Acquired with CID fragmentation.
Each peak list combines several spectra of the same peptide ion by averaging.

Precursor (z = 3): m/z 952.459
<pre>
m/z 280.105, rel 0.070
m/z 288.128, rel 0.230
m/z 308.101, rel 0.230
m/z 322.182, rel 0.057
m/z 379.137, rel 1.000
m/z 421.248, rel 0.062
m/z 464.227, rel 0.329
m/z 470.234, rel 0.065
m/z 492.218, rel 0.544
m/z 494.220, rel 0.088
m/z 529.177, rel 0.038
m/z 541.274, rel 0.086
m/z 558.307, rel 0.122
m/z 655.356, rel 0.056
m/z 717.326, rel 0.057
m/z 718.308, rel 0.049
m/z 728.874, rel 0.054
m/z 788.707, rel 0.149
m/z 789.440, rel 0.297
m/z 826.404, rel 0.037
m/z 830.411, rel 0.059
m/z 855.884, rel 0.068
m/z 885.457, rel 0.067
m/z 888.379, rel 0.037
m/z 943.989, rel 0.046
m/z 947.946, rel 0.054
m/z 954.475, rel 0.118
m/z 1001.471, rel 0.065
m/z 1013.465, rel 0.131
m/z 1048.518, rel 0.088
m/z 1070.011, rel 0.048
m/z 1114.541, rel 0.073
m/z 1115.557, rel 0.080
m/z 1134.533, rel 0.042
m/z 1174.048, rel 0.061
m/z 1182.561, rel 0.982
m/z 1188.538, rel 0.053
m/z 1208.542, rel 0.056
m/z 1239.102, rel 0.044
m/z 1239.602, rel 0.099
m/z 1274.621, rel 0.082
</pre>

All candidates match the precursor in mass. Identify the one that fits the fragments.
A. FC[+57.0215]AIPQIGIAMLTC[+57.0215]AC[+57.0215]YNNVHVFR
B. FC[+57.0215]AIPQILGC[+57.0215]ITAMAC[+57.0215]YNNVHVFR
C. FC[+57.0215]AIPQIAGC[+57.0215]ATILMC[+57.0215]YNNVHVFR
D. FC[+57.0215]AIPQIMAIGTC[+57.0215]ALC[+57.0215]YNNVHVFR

The answer is D, FC[+57.0215]AIPQIMAIGTC[+57.0215]ALC[+57.0215]YNNVHVFR. Ion types: b and y; matched: 16 for A, 16 for B, 16 for C and 18 for D.

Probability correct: 99%
Labelled peaks: 322.18 (y2), 421.25 (y3), 558.31 (y4), 885.46 (y7), 1048.52 (y8), 1208.54 (y9), 855.88 (y14^2+), 947.95 (y16^2+), 1013.47 (y17^2+), 1070.01 (y18^2+), 1182.56 (y20^2+), 1239.10 (y21^2+), 826.40 (y21^3+), 1274.62 (y22^2+), 308.10 (b2), 379.14 (b3), 492.22 (b4), 717.33 (b6), 830.41 (b7), 541.27 (y4-17), 1174.05 (y20-17^2+), 280.11 (a2), 464.23 (a4), 470.23 (internal PQIM), 1239.60 (y21^2+ isotope)